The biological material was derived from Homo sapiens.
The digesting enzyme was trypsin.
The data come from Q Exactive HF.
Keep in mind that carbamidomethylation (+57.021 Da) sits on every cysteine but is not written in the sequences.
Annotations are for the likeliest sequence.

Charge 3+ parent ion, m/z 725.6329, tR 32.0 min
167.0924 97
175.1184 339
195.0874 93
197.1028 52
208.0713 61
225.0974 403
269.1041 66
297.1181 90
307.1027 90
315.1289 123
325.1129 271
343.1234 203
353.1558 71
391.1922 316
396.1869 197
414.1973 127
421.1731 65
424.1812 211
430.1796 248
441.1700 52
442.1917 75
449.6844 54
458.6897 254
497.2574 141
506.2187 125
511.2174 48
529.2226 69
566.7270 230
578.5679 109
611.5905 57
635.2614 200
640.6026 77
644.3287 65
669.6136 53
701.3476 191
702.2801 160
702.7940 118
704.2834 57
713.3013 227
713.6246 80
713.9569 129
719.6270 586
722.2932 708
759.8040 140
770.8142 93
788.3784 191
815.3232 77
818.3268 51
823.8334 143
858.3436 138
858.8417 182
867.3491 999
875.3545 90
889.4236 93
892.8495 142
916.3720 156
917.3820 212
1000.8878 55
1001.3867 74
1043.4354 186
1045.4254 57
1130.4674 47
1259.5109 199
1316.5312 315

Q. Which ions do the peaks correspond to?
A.
175.1184  y(1)
391.1922  y(3)
506.2187  y(4)
635.2614  y(5)
722.2932  y(6)
430.1796  y(7)++
916.3720  y(8)
458.6897  y(8)++
566.7270  y(10)++
759.8040  y(13)++
823.8334  y(14)++
867.3491  y(15)++
640.6026  y(17)+++
669.6136  y(18)+++
343.1234  b(4)
442.1917  b(5)
529.2226  b(6)
1043.4354  b(10)
1130.4674  b(11)
1259.5109  b(12)
1316.5312  b(13)
770.8142  b(15)++
892.8495  b(17)++
1000.8878  b(19)++
704.2834  y(6)-H2O
421.1731  y(7)-H2O++
449.6844  y(8)-H2O++
815.3232  y(14)-NH3++
858.3436  y(15)-H2O++
858.8417  y(15)-NH3++
325.1129  b(4)-H2O
424.1812  b(5)-H2O
511.2174  b(6)-H2O
315.1289  a(4)
414.1973  a(5)
719.6270  parent-H2O+++
167.0924  GH-CO internal
195.0874  GH internal
1001.3867  b(19)++ M+1

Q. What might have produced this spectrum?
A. [Gln->pyro-Glu]-QGSSVSQDRDSEGHSEDSER
Posterior probability: 99%
Another precursor seems to contribute: SHQSSYGQHGSGSSQSSGYGQHGSSSGQTSGFGQHR (5+), giving b(2) 225.0974, b(3) 353.1558, y(4) 497.2574, y(5) 644.3287, y(6) 701.3476, y(7) 788.3784, y(8) 889.4236